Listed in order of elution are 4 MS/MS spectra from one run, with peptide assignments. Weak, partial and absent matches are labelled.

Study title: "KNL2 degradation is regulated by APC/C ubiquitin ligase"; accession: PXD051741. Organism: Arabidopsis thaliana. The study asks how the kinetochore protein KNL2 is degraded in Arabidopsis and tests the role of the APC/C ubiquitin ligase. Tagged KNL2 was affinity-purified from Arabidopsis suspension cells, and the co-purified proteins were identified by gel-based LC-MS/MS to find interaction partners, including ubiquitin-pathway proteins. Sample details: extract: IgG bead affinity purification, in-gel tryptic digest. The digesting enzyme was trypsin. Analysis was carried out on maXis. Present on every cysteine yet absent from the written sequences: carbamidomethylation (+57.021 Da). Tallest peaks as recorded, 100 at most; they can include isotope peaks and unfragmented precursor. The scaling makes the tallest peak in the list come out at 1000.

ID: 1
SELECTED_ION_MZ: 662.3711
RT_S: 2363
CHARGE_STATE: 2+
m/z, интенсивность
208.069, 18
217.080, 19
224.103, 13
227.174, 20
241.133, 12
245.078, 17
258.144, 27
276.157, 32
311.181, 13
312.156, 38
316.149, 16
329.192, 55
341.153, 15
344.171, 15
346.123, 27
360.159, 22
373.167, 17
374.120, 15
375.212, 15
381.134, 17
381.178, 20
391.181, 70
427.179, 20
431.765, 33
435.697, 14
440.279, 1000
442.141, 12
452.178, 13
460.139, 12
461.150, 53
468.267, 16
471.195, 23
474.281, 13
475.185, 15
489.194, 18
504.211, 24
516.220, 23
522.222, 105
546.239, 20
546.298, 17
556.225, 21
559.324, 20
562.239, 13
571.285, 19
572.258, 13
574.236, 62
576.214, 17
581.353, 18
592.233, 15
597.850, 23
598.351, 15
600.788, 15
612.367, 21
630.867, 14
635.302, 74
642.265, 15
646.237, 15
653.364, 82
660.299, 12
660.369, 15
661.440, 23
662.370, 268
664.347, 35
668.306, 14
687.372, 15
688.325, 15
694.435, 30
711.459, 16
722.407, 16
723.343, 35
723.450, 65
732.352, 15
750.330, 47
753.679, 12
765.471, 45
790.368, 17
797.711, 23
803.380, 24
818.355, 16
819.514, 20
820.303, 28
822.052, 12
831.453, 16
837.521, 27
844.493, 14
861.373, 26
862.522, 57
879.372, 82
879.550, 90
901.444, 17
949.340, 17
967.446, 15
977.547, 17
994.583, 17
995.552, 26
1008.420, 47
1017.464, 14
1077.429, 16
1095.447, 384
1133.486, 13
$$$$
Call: ESLDPALLRPGR, probability 99%
Peak labels: b2 = 217.080, int(LL) = 227.174, y3-H2O = 311.181, b3-H2O = 312.156, int(SLD) = 316.149, y3 = 329.192, b4-H2O = 427.179, y8-NH3 2+ = 431.765, y8 2+ = 440.279, y4-NH3 = 468.267, y5-NH3 = 581.353, y11 2+ = 597.850, y11 2+ isotope = 598.351, parent-H2O 2+ = 653.364, parent 2+ = 662.370, y6-NH3 = 694.435, y6 = 711.459, y7-NH3 = 765.471, y8-NH3 = 862.522, y8 = 879.550, b9-H2O = 977.547, y9 = 994.583, b9 = 995.552

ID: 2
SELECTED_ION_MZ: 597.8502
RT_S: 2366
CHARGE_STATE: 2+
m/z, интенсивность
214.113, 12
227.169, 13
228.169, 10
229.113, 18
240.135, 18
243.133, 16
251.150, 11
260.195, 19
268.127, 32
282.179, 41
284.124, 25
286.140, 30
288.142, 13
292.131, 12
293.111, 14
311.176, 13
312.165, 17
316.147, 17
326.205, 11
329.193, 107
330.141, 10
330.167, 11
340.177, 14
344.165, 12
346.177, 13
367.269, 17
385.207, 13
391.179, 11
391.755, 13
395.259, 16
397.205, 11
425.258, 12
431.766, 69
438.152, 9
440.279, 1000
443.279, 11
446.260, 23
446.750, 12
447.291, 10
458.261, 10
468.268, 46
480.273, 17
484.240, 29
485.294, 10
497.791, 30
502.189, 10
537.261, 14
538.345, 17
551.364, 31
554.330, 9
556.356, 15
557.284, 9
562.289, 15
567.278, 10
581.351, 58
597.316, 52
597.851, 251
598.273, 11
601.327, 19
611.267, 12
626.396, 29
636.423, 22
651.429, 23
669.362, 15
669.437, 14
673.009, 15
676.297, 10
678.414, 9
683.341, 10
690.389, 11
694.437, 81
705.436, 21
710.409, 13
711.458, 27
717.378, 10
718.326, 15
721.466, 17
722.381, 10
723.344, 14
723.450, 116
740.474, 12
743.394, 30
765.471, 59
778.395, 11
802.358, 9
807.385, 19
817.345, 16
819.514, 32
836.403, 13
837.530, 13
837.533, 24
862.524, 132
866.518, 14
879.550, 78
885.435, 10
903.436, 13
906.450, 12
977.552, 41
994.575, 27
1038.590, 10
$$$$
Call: SLDPALLRPGR, probability 99%
Peak labels: int(PAL) = 282.179, int(DPA) = 284.124, y3-NH3 = 312.165, b3 = 316.147, y3 = 329.193, y7 2+ = 391.755, int(LDPA) = 397.205, y8-NH3 2+ = 431.766, y8 2+ = 440.279, y4-NH3 = 468.268, b5 = 484.240, y4 = 485.294, y9 2+ = 497.791, int(PALLR) = 551.364, y10 2+ = 554.330, y5-NH3 = 581.351, parent 2+ = 597.851, y6-NH3 = 694.437, b7 = 710.409, y6 = 711.458, y7-NH3 = 765.471, y8-NH3 = 862.524, b8 = 866.518, y8 = 879.550, y9-NH3 = 977.552, y9 = 994.575

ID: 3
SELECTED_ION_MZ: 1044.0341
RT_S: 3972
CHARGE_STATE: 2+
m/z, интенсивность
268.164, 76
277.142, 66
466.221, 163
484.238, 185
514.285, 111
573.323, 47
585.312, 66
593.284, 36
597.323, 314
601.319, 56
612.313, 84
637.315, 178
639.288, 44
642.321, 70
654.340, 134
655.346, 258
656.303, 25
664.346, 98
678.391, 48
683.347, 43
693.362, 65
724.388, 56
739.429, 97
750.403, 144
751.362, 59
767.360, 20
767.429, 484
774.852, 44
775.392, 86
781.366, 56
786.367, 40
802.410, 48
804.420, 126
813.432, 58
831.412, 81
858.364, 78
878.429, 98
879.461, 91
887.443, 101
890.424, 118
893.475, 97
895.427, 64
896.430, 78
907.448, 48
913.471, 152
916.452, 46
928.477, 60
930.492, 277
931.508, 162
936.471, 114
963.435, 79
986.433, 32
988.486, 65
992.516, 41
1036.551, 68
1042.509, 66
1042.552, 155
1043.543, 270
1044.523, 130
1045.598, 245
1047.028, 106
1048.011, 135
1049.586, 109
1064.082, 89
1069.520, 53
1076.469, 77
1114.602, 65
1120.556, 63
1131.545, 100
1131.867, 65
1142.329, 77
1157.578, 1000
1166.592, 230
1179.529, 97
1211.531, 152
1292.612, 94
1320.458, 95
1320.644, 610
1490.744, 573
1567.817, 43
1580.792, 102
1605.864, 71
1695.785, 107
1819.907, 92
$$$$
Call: (+26)-QISELGIYPAVDPLDSTSR, probability 40%; else anything else, probability 60%
Peak labels: b2 = 268.164, b4 = 484.238, b5 = 597.323, b6-NH3 = 637.315, b6 = 654.340, a7 = 739.429, b7-NH3 = 750.403, b7 = 767.429, y7 = 775.392, y15 2+ = 802.410, y8 = 890.424, b8-NH3 = 913.471, b8 = 930.492, y11 = 1157.578, y12 = 1320.644, y14 = 1490.744, y17 = 1819.907

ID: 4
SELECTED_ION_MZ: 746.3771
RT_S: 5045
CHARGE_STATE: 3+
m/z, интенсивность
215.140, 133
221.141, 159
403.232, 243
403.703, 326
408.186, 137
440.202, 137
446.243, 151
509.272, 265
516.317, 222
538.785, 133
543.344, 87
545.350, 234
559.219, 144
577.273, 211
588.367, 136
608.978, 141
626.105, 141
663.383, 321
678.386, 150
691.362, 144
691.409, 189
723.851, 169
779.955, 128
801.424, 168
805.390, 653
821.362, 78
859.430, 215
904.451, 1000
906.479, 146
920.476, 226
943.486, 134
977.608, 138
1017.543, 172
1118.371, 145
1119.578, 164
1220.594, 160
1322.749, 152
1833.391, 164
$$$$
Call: (+26)-LGEHNIDVLEGNEQFINAAK, probability 30%; else anything else, probability 70%
Peak labels: y4 = 403.232, int(FINA) = 446.243, b9 2+ = 509.272, y5 = 516.317, b5 = 577.273, y6 = 663.383, b13 2+ = 723.851, b7 = 805.390, b8 = 904.451, y8 = 920.476, b9 = 1017.543, y11 = 1220.594